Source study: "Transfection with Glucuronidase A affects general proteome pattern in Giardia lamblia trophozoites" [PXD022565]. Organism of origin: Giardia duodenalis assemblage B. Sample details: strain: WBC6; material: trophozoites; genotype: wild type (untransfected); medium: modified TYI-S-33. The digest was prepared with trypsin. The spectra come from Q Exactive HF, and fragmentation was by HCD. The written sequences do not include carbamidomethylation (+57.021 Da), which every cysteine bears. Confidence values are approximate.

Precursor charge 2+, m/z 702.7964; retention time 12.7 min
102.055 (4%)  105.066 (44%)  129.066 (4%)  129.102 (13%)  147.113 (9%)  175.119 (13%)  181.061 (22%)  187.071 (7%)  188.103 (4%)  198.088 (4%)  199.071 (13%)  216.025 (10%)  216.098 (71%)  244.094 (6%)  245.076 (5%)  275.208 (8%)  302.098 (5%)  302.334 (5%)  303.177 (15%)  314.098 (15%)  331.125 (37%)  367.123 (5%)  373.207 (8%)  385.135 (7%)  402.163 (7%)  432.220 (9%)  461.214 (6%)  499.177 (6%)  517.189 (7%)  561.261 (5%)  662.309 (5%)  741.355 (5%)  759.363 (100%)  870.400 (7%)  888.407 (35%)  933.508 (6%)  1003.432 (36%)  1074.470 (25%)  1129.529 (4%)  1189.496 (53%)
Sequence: SQDADEPTEEQR
Conf.: 99%
Next best: none in contention
Chemical formula: C54H85N17O27
Monoisotopic mass: 1403.5801 Da
Error: -1.3 ppm
Explained intensity: 78%
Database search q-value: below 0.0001
Precursor neutral mass: 1403.578 Da
Residues whose order the peaks leave open: S1-Q2
Fragment assignments: y1 at 175.119, y2 at 303.177, y3 at 432.220, y4 at 561.261, y5 at 662.309, y6 at 759.363, y7 at 888.407, y8 at 1003.432, y9 at 1074.470, y10 at 1189.496, b2 at 216.098, b3 at 331.125, b4 at 402.163, b5 at 517.189, y6-H2O at 741.355, y7-H2O at 870.400, b2-H2O at 198.088, b2-NH3 at 199.071, b3-NH3 at 314.098, b4-NH3 at 385.135, b5-H2O at 499.177, a2 at 188.103, int DA at 187.071, int QD at 244.094, int DE at 245.076, int DAD at 302.098, immonium E at 102.055